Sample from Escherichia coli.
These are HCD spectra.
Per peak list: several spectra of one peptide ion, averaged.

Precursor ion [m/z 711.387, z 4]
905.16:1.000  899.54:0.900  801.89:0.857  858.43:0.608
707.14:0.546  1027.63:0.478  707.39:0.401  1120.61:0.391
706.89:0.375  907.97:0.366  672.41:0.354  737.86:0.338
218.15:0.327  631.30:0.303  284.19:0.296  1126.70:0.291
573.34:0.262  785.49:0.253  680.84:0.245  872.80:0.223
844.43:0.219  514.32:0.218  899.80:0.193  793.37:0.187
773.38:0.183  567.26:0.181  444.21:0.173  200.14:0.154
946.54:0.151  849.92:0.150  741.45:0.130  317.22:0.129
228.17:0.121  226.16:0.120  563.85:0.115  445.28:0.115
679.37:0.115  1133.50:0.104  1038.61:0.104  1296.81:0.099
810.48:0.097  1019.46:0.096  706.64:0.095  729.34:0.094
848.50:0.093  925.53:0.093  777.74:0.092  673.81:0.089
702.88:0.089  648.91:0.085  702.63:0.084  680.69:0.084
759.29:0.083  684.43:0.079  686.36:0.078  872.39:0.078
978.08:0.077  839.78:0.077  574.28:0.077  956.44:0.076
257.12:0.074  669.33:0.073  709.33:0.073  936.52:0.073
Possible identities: {"KPGMDRSDLFNVN[Deamidated]AGIVKNLVQQVAK": "probable, 95%"}
Modifications: deamidation on N13 | Matched intensity: 50% | Backbone bonds with an ion: 17 of 25 | From protein: Malate dehydrogenase (mdh, P61889) | Location: 82-107 | Stretches of unproven order: G3-D8, L9-F10, G15-I16, A25-K26
Interpreted peaks: 200.14 y2-H2O; 218.15 y2; 226.16 b2; 228.17 internal-VK; 257.12 internal-QQ; 317.22 y3; 444.21 b8++; 445.28 y4; 514.32 y9++; 563.85 y10++; 573.34 y5; 574.28 b10++; 631.30 b11++; 648.91 y12++; 672.41 y6; 679.37 y25++++; 680.84 b12++; 684.43 y13++; 706.89 prec-H2O++++; 707.14 prec-NH3++++; 707.39 prec-NH3++++ isotope; 785.49 y7; 793.37 b15-H2O++; 848.50 y16++; 849.92 b16-H2O++; 899.54 y8; 1027.63 y9; 1126.70 y10; 1296.81 y12